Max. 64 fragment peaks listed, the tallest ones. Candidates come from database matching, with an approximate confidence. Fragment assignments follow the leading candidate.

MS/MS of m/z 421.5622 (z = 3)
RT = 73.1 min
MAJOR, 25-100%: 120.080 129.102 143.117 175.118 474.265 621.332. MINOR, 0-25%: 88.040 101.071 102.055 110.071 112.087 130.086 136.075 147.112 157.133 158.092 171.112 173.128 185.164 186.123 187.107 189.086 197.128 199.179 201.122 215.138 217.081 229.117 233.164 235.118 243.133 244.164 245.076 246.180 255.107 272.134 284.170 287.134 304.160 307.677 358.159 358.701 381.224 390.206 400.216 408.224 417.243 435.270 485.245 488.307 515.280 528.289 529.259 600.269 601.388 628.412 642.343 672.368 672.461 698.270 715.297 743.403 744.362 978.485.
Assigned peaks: y1 (175.12), y2 (304.16), y3 (417.24), y4 (474.27), y5 (621.33), y8 (978.49), b4 (400.22), b5 (529.26), b6 (642.34), y1-NH3 (158.09), y2-NH3 (287.13), a2 (129.10), int(GL-CO) (143.12), int(GL) (171.11), int(GK) (186.12), int(EL-CO) (215.14), int(DE-CO) (217.08), int(EL) (243.13), int(DE) (245.08), int(DEL) (358.16), D immonium (88.04), E immonium (102.06), R-NH3 immonium (112.09), F immonium (120.08)
Best candidate: VGKDELFGLER
Match confidence: near certain, 99%
PTMs: none
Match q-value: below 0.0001
Protein match: Fascin (FSCN1, A0A671TV03)
Observed mass: 1261.665 Da
Residues the ladder does not order: V1-K3

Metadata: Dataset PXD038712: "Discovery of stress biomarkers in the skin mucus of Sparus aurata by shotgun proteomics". Sample organism: Sparus aurata. Sample details: material: skin mucus; treatment: hypoxia. Proteolysis was carried out with trypsin. Measurements were performed with Q Exactive as the instrument.